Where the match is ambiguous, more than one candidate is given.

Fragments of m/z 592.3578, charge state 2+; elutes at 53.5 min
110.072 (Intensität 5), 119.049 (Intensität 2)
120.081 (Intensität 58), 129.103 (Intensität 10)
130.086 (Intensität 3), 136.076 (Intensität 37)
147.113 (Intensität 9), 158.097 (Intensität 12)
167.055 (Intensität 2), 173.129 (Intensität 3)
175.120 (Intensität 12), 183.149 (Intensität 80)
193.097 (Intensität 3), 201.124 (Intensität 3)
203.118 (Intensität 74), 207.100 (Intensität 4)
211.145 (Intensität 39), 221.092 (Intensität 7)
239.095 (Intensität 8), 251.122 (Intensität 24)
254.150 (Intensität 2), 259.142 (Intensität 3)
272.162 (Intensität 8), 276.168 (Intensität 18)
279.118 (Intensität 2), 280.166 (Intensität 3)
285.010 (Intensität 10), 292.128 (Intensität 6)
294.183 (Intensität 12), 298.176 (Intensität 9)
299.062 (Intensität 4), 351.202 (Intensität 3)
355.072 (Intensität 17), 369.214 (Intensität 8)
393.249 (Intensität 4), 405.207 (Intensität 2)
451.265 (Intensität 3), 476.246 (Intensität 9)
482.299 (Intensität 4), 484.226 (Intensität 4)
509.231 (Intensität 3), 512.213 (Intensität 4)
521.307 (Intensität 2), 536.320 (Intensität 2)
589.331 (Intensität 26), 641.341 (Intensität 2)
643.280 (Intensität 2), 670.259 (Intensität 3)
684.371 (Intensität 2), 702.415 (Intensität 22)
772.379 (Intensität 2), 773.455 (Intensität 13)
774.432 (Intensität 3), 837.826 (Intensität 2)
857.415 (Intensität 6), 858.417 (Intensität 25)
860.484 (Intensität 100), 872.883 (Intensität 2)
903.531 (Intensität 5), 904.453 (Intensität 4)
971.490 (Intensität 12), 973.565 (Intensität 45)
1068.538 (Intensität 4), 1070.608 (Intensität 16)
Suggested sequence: IPLSAIIAETR
Reliability: almost certain, 99%
Monoisotopic mass: 1182.6972 Da
Mass error: +3.2 ppm
Bond coverage: 10 of 10
From protein: Putative NADH dehydrogenase (Ubiquinone),subunit RnfC (rnfC, S6A1U9)
Position in protein: 408-418
Measured neutral mass: 1182.701 Da
Order not fixed by the main ion series: none
Fragment assignments:
- 860.484: y8+
- 183.149: a2+
- 973.565: y9+
- 211.145: b2+
- 589.331: y5+
- 702.415: y6+
- 276.168: y2+
- 1070.608: y10+
- 773.455: y7+
- 175.120: y1+
- 298.176: PLS internal
- 476.246: y4+
- 369.214: PLSA internal
- 272.162: LSA internal
- 482.299: b5+
- 393.249: b4-H2O+
- 259.142: y2-NH3+
- 201.124: LS internal
- 280.166: PLS-H2O internal
- 173.129: LS-CO internal
- 254.150: LSA-H2O internal
- 405.207: y3+

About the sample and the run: Conditions of this sample: organism: Treponema pedis; material: cell pellet. Digestion: trypsin. Analysis was carried out on Q Exactive.